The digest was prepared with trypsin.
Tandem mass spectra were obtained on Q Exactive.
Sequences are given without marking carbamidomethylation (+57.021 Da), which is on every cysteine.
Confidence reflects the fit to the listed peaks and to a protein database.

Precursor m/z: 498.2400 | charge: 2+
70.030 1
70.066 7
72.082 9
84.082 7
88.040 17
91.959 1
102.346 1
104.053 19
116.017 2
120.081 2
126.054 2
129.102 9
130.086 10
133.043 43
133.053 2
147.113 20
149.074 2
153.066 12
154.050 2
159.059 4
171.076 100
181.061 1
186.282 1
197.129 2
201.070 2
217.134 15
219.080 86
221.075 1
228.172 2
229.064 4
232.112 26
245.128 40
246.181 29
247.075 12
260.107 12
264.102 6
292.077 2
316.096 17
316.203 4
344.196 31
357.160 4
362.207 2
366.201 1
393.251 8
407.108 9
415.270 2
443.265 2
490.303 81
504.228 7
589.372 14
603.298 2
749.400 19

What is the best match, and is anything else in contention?
DMCVPFVK (prob. 0.99)

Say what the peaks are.
70.066 -> immonium P | 72.082 -> immonium V | 84.082 -> immonium K-NH3 | 88.040 -> a1 | 104.053 -> immonium M | 120.081 -> immonium F | 129.102 -> y1-H2O | 130.086 -> y1-NH3 | 133.043 -> immonium C(cam) | 147.113 -> y1 | 197.129 -> internal VP | 217.134 -> internal PF-CO | 219.080 -> a2 | 228.172 -> y2-H2O | 229.064 -> b2-H2O | 232.112 -> internal CV-CO | 245.128 -> internal PF | 246.181 -> y2 | 247.075 -> b2 | 260.107 -> internal CV | 292.077 -> internal MC | 344.196 -> internal VPF | 357.160 -> internal CVP | 393.251 -> y3 | 407.108 -> b3 | 443.265 -> internal VPFV | 490.303 -> y4 | 504.228 -> internal CVPF | 589.372 -> y5 | 749.400 -> y6

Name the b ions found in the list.
b2 and b3.

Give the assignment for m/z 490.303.
The ion y4 accounts for m/z 490.303: the last 4 residues (PFVK), charge 1+.

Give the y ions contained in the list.
y1, y2, y3, y4, y5 and y6.